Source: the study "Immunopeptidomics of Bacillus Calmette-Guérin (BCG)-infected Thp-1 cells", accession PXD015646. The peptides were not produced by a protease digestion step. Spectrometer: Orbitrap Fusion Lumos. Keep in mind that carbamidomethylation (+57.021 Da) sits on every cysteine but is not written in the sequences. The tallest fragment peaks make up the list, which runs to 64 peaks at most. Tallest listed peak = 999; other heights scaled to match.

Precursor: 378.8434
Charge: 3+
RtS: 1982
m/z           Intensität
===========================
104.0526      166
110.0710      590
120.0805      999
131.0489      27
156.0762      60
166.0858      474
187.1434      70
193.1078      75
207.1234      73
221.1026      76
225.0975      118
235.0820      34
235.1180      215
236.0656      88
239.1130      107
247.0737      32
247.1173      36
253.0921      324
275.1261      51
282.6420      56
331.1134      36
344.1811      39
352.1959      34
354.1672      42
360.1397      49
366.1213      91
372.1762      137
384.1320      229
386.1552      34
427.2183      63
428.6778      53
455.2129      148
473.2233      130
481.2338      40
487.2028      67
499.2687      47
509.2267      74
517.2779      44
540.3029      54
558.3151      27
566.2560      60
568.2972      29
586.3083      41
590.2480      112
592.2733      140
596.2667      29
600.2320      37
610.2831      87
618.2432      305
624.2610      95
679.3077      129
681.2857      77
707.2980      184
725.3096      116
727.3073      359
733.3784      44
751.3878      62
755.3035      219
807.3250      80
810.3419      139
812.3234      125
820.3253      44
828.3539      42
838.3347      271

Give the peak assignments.
166.0858 y1, 517.2779 y4, 751.3878 y6, 247.0737 b2, 384.1320 b3, 618.2432 b5, 755.3035 b6, 428.6778 b7(2+), 499.2687 y4-H2O, 733.3784 y6-H2O, 366.1213 b3-H2O, 600.2320 b5-H2O, 838.3347 b7-H2O, 590.2480 a5, 727.3073 a6, 207.1234 int. HP-CO, 221.1026 int. HT-H2O, 225.0975 int. DH-CO, 235.1180 int. HP, 239.1130 int. HT, 253.0921 int. DH, 275.1261 int. HH, 352.1959 int. HTL, 372.1762 int. HPH, 473.2233 int. PHHT, 487.2028 int. DHPH, 586.3083 int. PHHTL, 104.0526 M immonium, 110.0710 H immonium, 120.0805 F immonium

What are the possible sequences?
MDHPHHTLF
Conf.: 99%

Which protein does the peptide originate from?
Serine-protein kinase ATM (ATM, Q13315, Homo sapiens), residues 2550 to 2558.

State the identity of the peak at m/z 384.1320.
Ion b3 is the peak at m/z 384.1320: the first 3 residues (MDH), charge 1+.

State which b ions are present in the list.
b2, b3, b5, b6 and b7.